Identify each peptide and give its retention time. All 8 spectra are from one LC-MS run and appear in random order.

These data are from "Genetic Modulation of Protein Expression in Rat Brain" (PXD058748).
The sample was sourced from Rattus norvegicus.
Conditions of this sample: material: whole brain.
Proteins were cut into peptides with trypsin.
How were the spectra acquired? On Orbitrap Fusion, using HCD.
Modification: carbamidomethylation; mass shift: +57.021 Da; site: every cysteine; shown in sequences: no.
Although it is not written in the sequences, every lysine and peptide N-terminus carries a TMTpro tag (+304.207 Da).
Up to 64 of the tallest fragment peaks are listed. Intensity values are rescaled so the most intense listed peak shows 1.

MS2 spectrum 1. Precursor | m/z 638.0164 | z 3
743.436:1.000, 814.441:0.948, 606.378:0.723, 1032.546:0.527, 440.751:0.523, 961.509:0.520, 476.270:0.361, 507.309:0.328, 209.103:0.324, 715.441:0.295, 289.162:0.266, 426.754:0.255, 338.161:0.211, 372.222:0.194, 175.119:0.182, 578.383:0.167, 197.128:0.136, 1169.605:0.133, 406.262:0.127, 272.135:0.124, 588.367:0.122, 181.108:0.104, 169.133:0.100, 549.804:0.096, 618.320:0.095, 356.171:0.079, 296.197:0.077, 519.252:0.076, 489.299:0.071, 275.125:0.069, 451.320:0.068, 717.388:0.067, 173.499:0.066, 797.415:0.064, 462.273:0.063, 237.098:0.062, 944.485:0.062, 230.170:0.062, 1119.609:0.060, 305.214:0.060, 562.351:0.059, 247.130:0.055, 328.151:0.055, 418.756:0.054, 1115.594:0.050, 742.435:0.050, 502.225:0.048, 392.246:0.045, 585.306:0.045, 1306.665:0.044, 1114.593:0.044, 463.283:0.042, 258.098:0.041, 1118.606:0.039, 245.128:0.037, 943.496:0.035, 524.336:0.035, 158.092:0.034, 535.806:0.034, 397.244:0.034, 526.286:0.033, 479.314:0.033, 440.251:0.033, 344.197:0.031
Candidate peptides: {"TTVHHAFPVVTENR": "99%"}
Ions assigned:
- 158.09: y1-NH3
- 169.13: internal PV-CO
- 175.12: y1
- 181.11: internal HA-CO
- 197.13: internal PV
- 209.10: internal HA
- 245.13: internal FP
- 247.13: internal HH-CO
- 272.14: y2-NH3
- 275.13: internal HH
- 289.16: y2
- 296.20: internal PVV
- 305.21: whole tag
- 344.20: internal FPV
- 356.17: internal HAF
- 372.22: b4++
- 397.24: internal PVVT
- 406.26: b1
- 440.75: b5++
- 476.27: b6++
- 479.31: a2
- 489.30: b2-H2O
- 502.23: y4-NH3
- 507.31: b2
- 519.25: y4
- 526.29: internal PVVTE
- 549.80: b7++
- 578.38: a3
- 585.31: y10++
- 588.37: b3-H2O
- 606.38: b3
- 618.32: y5
- 715.44: a4
- 717.39: y6
- 743.44: b4
- 797.42: y7-NH3
- 814.44: y7
- 943.50: y8-H2O
- 944.49: y8-NH3
- 961.51: y8
- 1032.55: y9
- 1169.61: y10
- 1306.67: y11
Elution time: 27.6 minutes

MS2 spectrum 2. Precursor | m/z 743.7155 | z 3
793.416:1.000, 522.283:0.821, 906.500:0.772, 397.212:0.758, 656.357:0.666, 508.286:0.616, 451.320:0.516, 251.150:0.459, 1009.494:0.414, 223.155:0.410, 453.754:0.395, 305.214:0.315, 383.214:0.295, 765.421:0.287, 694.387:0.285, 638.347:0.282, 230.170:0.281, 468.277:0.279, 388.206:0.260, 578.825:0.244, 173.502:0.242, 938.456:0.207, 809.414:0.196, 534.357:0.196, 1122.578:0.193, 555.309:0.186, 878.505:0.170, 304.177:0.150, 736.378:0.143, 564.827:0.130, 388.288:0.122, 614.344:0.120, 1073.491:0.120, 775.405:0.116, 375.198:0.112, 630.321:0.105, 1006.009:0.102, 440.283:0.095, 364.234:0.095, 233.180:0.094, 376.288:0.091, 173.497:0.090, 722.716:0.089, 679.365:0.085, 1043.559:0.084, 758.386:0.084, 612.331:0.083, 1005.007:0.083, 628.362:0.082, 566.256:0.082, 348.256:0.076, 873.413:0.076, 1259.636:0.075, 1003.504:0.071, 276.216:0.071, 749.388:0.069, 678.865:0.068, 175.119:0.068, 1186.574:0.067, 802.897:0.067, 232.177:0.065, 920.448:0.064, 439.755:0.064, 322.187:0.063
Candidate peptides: {"YSTHLHLAEDCM(ox)K": "99%"}
Ions assigned:
- 223.16: internal HL-CO
- 251.15: internal HL
- 305.21: whole tag
- 322.19: internal HLA
- 364.23: internal LHL
- 388.21: b4-H2O++
- 397.21: b4++
- 440.28: a1
- 451.32: y1
- 453.75: b5++
- 468.28: b1
- 522.28: b6++
- 534.36: y2-CH4SO
- 555.31: b2
- 578.83: b7++
- 614.34: b8++
- 628.36: a3
- 638.35: b3-H2O
- 656.36: b3
- 678.87: b9++
- 679.37: b9++ isotope
- 694.39: y3-CH4SO
- 736.38: b10++
- 758.39: y3
- 765.42: a4
- 775.41: b4-H2O
- 793.42: b4
- 809.41: y4-CH4SO
- 873.41: y4
- 878.51: a5
- 906.50: b5
- 938.46: y5-CH4SO
- 1009.49: y6-CH4SO
- 1043.56: b6
- 1073.49: y6
- 1122.58: y7-CH4SO
- 1186.57: y7
- 1259.64: y8-CH4SO
Elution time: 35.4 minutes

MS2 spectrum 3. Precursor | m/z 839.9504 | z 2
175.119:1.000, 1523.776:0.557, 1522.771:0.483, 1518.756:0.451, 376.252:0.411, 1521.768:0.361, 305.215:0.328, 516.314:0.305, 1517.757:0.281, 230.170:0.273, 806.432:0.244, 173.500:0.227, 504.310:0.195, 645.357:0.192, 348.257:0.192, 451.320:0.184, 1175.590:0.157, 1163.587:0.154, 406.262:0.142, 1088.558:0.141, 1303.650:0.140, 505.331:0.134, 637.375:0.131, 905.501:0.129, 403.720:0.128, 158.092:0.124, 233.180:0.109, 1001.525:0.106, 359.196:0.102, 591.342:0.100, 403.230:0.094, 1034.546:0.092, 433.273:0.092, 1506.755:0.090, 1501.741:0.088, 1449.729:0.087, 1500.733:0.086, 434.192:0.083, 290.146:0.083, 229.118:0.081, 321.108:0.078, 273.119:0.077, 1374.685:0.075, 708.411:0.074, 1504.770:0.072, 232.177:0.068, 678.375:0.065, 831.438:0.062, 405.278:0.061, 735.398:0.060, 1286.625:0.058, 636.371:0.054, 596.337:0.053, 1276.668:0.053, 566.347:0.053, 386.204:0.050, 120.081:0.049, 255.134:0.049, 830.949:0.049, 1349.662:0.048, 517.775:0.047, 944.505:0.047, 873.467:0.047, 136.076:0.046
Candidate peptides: {"AQSSGAVEEILDR": "99%"}
Ions assigned:
- 158.09: y1-NH3
- 175.12: y1
- 229.12: internal VE
- 273.12: y2-NH3
- 290.15: y2
- 305.22: whole tag
- 348.26: a1
- 376.25: b1
- 386.20: y3-NH3
- 403.23: y3
- 504.31: b2
- 516.31: y4
- 591.34: b3
- 645.36: y5
- 678.38: b4
- 735.40: b5
- 806.43: b6
- 830.95: parent-H2O++
- 831.44: parent-NH3++
- 873.47: y7
- 905.50: b7
- 944.51: y8
- 1001.53: y9
- 1034.55: b8
- 1088.56: y10
- 1163.59: b9
- 1175.59: y11
- 1276.67: b10
- 1286.63: y12-NH3
- 1303.65: y12
- 1504.77: b12
Elution time: 58.8 minutes

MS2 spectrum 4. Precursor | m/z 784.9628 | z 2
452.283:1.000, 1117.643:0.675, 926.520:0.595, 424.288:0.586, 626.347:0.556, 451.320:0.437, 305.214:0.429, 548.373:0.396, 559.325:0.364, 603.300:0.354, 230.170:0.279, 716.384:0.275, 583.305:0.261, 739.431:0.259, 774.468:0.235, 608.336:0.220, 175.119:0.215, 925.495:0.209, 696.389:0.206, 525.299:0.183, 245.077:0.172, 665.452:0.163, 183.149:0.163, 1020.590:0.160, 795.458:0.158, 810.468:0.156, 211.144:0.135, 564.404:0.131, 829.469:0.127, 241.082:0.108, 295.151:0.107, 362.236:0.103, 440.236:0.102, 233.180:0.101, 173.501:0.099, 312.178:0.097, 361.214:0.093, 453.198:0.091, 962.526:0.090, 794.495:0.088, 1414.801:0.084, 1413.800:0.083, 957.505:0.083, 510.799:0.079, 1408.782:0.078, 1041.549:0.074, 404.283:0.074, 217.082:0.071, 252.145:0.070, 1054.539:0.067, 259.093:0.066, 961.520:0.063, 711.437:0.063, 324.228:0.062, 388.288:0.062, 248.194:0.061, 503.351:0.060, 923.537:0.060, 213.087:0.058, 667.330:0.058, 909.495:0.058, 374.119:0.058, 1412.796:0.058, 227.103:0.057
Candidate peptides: {"FPPEETLK": "99%"}
Ions assigned:
- 305.21: whole tag
- 424.29: a1
- 451.32: y1
- 452.28: b1
- 453.20: internal PPEE
- 510.80: y6++
- 559.33: y7++
- 564.40: y2
- 665.45: y3
- 667.33: internal PPEETL
- 794.50: y4
- 923.54: y5
- 1020.59: y6
- 1117.64: y7
Elution time: 59.5 minutes

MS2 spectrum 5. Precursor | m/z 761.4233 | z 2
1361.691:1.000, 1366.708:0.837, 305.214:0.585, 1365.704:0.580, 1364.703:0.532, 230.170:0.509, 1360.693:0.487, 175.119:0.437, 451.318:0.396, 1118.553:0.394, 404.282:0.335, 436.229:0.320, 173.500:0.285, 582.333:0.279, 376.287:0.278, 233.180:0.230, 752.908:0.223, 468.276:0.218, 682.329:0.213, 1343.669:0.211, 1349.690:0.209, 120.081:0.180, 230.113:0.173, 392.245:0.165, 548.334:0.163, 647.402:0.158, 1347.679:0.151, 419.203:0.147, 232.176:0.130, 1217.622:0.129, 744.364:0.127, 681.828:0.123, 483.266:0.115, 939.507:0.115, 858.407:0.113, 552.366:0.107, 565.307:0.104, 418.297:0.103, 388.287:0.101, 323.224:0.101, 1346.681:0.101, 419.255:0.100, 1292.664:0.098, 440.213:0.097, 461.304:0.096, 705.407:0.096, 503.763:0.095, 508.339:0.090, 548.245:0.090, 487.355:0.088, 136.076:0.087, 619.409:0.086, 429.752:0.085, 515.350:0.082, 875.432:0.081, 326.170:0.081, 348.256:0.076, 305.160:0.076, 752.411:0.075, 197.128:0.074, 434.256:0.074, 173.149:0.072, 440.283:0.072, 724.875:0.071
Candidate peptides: {"VGSVNPVENFR": "99%"}
Ions assigned:
- 120.08: imm(F)
- 175.12: y1
- 305.16: y2-NH3
- 305.21: whole tag
- 326.17: internal PVE
- 376.29: a1
- 404.28: b1
- 419.20: y3-NH3
- 436.23: y3
- 440.21: internal NPVE
- 461.30: b2
- 548.25: y4-NH3
- 548.33: b3
- 619.41: a4
- 647.40: b4
- 744.36: y6-NH3
- 752.41: parent-H2O++
- 752.91: parent-NH3++
- 858.41: y7-NH3
- 875.43: y7
- 1118.55: y10
Elution time: 53.6 minutes

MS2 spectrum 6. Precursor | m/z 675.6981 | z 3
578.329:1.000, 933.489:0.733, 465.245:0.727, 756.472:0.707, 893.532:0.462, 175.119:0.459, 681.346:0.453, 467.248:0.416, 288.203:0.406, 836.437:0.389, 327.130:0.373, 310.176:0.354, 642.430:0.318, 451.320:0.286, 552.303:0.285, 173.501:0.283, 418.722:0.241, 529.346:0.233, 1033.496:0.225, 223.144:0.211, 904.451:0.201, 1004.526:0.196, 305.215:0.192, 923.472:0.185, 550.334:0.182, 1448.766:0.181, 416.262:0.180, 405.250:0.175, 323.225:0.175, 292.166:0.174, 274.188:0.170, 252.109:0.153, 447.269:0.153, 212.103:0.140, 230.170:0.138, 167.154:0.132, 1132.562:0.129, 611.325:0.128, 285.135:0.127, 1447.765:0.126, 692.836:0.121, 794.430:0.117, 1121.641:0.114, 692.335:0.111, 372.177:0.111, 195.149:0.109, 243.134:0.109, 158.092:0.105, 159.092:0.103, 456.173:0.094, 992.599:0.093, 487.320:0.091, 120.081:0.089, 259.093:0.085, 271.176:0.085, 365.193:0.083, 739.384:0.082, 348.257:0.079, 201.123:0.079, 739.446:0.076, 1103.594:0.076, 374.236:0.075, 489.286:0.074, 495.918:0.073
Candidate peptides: {"CLPNDEVHNLIQLR": "99%"}
Ions assigned:
- 158.09: y1-NH3
- 175.12: y1
- 212.10: internal PN
- 252.11: internal HN
- 271.18: y2-NH3
- 288.20: y2
- 305.22: whole tag
- 327.13: internal PND
- 365.19: internal HNL
- 416.26: y3
- 447.27: y7++
- 456.17: internal PNDE
- 465.25: b1
- 529.35: y4
- 550.33: a2
- 578.33: b2
- 642.43: y5
- 692.34: b9++
- 692.84: b9++ isotope
- 739.45: y6-NH3
- 756.47: y6
- 893.53: y7
- 904.45: b5
- 992.60: y8
- 1033.50: b6
- 1121.64: y9
- 1132.56: b7
- 1447.77: y12
- 1448.77: y12 isotope
Elution time: 71.4 minutes

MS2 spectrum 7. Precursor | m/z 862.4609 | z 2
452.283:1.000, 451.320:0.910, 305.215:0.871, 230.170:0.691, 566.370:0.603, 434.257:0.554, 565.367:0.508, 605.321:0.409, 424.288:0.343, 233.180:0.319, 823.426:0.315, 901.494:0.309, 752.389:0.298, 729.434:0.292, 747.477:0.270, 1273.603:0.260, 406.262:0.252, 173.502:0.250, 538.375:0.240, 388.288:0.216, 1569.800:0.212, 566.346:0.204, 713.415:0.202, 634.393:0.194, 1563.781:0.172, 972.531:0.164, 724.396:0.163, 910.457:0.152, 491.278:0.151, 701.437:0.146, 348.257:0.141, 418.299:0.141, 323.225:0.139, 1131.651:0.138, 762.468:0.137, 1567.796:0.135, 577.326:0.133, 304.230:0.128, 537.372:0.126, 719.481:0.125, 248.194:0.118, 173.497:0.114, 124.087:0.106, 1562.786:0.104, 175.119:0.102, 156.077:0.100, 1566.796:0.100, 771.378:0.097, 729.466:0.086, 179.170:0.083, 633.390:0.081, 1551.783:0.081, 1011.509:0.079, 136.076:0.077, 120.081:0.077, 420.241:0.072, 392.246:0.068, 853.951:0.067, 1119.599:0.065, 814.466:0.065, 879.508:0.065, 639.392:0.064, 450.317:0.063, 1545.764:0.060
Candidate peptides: {"EGNFASTFDK": "99%"}
Ions assigned:
- 120.08: imm(F)
- 305.22: whole tag
- 406.26: a1
- 434.26: b1
- 451.32: y1
- 491.28: b2
- 566.35: y2
- 577.33: a3
- 605.32: b3
- 713.42: y3
- 724.40: a4
- 752.39: b4
- 814.47: y4
- 823.43: b5
- 853.95: parent-NH3++
- 901.49: y5
- 910.46: b6
- 972.53: y6
- 1011.51: b7
- 1119.60: y7
- 1273.60: b9
Elution time: 55.7 minutes

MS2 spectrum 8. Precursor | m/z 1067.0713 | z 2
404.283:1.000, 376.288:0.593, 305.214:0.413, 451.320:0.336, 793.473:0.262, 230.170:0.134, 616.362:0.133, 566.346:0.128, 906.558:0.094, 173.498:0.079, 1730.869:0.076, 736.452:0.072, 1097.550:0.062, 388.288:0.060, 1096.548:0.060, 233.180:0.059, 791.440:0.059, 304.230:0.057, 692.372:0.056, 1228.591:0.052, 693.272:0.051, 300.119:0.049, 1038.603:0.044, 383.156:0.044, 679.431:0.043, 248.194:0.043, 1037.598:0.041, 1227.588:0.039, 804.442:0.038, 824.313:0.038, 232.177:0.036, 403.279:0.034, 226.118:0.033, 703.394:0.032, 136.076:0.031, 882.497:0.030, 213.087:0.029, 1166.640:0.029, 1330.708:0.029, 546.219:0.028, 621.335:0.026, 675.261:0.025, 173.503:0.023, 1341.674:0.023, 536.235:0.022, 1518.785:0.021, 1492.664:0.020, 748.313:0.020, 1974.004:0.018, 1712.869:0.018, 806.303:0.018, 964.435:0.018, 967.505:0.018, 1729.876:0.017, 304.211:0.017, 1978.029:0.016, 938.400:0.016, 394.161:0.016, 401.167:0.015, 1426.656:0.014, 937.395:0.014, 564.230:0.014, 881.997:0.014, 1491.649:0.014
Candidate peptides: {"VPDSTYEMIGGLDK": "99%"}
Ions assigned:
- 136.08: imm(Y)
- 213.09: internal PD
- 300.12: internal PDS
- 305.21: whole tag
- 376.29: a1
- 394.16: internal TYE
- 401.17: internal PDST
- 404.28: b1
- 451.32: y1
- 564.23: internal PDSTY
- 566.35: y2
- 616.36: b3
- 679.43: y3
- 693.27: internal PDSTYE
- 703.39: b4
- 736.45: y4
- 793.47: y5
- 804.44: b5
- 906.56: y6
- 967.51: b6
- 1037.60: y7
- 1038.60: y7 isotope
- 1096.55: b7
- 1097.55: b7 isotope
- 1166.64: y8
- 1227.59: b8
- 1228.59: b8 isotope
- 1729.88: y13
Elution time: 85.0 minutes